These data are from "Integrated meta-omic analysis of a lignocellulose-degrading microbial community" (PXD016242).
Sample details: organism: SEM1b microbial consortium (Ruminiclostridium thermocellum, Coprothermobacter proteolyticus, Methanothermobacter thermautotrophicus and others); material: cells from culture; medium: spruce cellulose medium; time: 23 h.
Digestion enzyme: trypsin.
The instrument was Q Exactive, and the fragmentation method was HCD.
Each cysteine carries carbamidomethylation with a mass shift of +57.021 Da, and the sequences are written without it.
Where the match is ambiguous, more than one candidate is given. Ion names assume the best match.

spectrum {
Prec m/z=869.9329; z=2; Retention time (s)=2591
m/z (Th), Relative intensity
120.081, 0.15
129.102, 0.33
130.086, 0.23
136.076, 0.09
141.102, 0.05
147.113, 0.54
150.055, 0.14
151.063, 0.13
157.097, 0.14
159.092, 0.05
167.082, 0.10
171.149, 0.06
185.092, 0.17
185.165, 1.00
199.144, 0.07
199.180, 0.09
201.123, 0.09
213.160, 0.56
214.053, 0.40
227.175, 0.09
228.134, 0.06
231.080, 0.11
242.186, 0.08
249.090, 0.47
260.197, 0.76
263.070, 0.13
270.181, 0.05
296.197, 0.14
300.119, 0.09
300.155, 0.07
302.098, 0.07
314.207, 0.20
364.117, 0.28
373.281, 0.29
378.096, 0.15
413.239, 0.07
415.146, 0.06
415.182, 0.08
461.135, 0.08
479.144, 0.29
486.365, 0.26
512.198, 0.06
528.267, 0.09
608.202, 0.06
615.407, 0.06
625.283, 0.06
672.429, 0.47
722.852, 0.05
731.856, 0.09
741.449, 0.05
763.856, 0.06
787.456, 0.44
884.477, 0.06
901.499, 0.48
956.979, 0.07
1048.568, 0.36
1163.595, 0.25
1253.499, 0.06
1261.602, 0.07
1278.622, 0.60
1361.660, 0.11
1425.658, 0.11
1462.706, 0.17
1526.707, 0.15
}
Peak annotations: y1 = 147.113; y2 = 260.197; y3 = 373.281; y4 = 486.365; y5 = 615.407; y6 = 672.429; y7 = 787.456; y8 = 901.499; y9 = 1048.568; y10 = 1163.595; y11 = 1278.622; y12 = 1425.658; y13 = 1526.707; y13 2+ = 763.856; b2 = 213.160; b3 = 314.207; b11 = 1253.499; y1-H2O = 129.102; y1-NH3 = 130.086; y2-H2O = 242.186; y8-NH3 = 884.477; y11-NH3 = 1261.602; y12-CH4SO = 1361.660; y13-CH4SO = 1462.706; y13-CH4SO 2+ = 731.856; b3-H2O = 296.197; a2 = 185.165; internal-LI-CO = 199.180; internal-VT = 201.123; internal-LI = 227.175; internal-TM[+15.9949]-H2O = 231.080; internal-TM[+15.9949] = 249.090; internal-M[+15.9949]D = 263.070; internal-GEL = 300.155; internal-N[+0.9840]GE = 302.098; internal-TM[+15.9949]D = 364.117; internal-M[+15.9949]DD = 378.096; internal-GELI = 413.239; internal-N[+0.9840]GEL = 415.182; internal-TM[+15.9949]DD = 479.144; F immonium = 120.081
Interpretation: LVTM[+15.9949]DDFNN[+0.9840]GELIIK
Assignment confidence: 0.99
Mods: oxidation on M4 and deamidation on N9; Chemical formula: C76H123N17O27S; Precursor mass error: +1.0 ppm; Cleavages seen: 13 of 14; Source protein: Tyrosine--tRNA ligase (tyrS, A3DDC9); Species: Acetivibrio thermocellus; Precursor neutral mass: 1737.851 Da; Order taken from the database: L1-V2